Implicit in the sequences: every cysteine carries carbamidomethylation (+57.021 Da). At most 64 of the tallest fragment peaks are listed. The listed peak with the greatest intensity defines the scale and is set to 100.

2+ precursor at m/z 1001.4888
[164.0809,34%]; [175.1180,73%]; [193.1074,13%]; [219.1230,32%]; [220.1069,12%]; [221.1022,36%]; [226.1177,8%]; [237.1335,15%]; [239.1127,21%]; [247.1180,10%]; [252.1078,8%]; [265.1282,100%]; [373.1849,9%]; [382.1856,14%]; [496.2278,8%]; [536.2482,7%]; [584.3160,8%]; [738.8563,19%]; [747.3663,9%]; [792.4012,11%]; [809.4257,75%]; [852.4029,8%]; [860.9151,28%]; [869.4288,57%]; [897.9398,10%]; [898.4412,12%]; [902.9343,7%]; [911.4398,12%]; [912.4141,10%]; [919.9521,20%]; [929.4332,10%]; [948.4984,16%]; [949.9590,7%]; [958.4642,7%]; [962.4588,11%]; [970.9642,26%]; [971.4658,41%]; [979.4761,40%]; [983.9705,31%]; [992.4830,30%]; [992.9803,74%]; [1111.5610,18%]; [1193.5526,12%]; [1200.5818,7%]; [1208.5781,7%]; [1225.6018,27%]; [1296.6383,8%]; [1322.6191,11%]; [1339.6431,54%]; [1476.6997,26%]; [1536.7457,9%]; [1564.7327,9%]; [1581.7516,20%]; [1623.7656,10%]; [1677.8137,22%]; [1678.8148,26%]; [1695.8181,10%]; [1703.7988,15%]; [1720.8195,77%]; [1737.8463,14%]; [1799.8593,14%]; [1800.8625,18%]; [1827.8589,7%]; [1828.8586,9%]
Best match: [Delta:H(2)C(2)]-HTPFHNNYRPQFYVR
Reliability: 0.40
Precursor neutral mass: 2000.963 Da
Identified fragments: 175.1180 y1 +R; 584.3160 y4 +FYV; 809.4257 y6 +PQ; 747.3663 y11^2; 1737.8463 y13 +PF; 869.4288 y13^2; 919.9521 y14^2 +T; 164.0809 b1 +[Delta:H(2)C(2)]-H; 265.1282 b2 +T; 1193.5526 b9; 1827.8589 b14; 792.4012 y6-NH3; 948.4984 y7-NH3; 1111.5610 y8-NH3; 1225.6018 y9-NH3; 1339.6431 y10-NH3; 1476.6997 y11-NH3; 738.8563 y11-NH3^2; 1623.7656 y12-NH3; 1720.8195 y13-NH3; 860.9151 y13-NH3^2; 911.4398 y14-NH3^2; 247.1180 b2-H2O; 237.1335 a2; 1799.8593 a14; 992.4830 parent-H2O^2; 992.9803 parent-NH3^2; 226.1177 internal-PQ; 252.1078 internal-HN; 373.1849 internal-PQF; 382.1856 internal-PFH; 496.2278 internal-PFHN; 536.2482 internal-PQFY; 1800.8625 a14 iso1; 1828.8586 b14 iso1

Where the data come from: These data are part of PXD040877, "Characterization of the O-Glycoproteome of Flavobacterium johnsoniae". The sample was sourced from Flavobacterium johnsoniae UW101. Conditions of this sample: strain: UW101; material: soluble fraction; extract: SDS-PAGE gel bands, trypsin digest. Proteins were subjected to digestion with trypsin. Spectra from Orbitrap Fusion Lumos.